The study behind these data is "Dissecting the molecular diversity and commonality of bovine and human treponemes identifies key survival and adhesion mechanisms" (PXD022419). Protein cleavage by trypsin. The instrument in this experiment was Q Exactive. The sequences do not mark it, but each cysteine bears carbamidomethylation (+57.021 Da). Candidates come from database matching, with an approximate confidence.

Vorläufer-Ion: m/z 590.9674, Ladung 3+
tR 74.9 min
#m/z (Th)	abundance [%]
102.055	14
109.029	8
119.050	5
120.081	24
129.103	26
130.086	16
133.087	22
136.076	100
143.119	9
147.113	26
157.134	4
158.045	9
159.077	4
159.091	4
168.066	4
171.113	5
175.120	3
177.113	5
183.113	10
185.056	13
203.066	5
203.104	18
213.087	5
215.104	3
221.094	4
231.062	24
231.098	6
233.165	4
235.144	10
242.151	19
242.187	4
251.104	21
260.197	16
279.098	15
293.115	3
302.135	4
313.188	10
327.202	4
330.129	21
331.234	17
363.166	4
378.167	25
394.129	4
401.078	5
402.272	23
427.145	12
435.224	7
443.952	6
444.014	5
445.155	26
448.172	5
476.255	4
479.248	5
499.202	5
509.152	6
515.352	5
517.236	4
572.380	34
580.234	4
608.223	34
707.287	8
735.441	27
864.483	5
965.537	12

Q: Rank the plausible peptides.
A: {"N[+0.9840]DVDYVVTEYGIAALK": "very high"}

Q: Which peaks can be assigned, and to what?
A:
m/z 147.11: y1
m/z 260.20: y2
m/z 331.23: y3
m/z 402.27: y4
m/z 515.35: y5
m/z 572.38: y6
m/z 735.44: y7
m/z 864.48: y8
m/z 965.54: y9
m/z 231.06: b2
m/z 330.13: b3
m/z 445.16: b4
m/z 608.22: b5
m/z 707.29: b6
m/z 129.10: y1-H2O
m/z 130.09: y1-NH3
m/z 242.19: y2-H2O
m/z 427.15: b4-H2O
m/z 203.07: a2
m/z 302.14: a3
m/z 143.12: int. GI-CO
m/z 171.11: int. GI
m/z 203.10: int. TE-CO
m/z 213.09: int. TE-H2O
m/z 215.10: int. DV
m/z 221.09: int. YG
m/z 231.10: int. TE
m/z 242.15: int. GIA
m/z 251.10: int. DY-CO
m/z 279.10: int. DY
m/z 293.12: int. EY
m/z 313.19: int. GIAA
m/z 378.17: int. VDY
m/z 102.06: imm E
m/z 136.08: imm Y

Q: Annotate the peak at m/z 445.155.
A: The peak at m/z 445.155 comes from b4, that is, the first 4 residues (NDVD), charge 1+.

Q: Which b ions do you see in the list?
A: b2, b3, b4, b5 and b6.

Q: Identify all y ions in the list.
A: y1, y2, y3, y4, y5, y6, y7, y8 and y9.